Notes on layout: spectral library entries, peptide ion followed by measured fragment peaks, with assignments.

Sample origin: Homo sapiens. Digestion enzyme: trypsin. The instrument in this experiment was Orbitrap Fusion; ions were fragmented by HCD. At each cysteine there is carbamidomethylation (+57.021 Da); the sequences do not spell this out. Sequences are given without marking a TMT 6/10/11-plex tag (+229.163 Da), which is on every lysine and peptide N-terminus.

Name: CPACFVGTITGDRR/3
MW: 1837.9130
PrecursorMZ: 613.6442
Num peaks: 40
120.0803 100 F immonium
133.0425 35 C(cam) immonium
166.1130 66 y2^2
169.0965 6 internal-PA
175.1184 52 y1
187.1431 7
226.2581 7
230.1695 32 tag ion
248.1794 11
279.6474 13
280.1109 6
288.1615 8
314.1967 9
329.1248 10 internal-PAC
331.2185 21 y2
362.2046 16 a1
376.2749 7
390.1995 47 b1
530.2916 8 a3
558.2890 44 b3
586.2960 6
587.2877 14 y5-17
627.3090 23
682.3615 9
690.3223 13 a4
701.3582 9
718.3181 56 b4
720.3188 6
725.3617 11 y13^2
744.3643 8
815.4374 9
837.3948 13 a5
840.4385 6
841.4106 10
857.4545 11 y8-18
858.4447 21 y8-17
865.3860 32 b5
875.4667 9 y8
957.5167 8 y9-17
1021.4835 6 b7
Posterior probability: 99%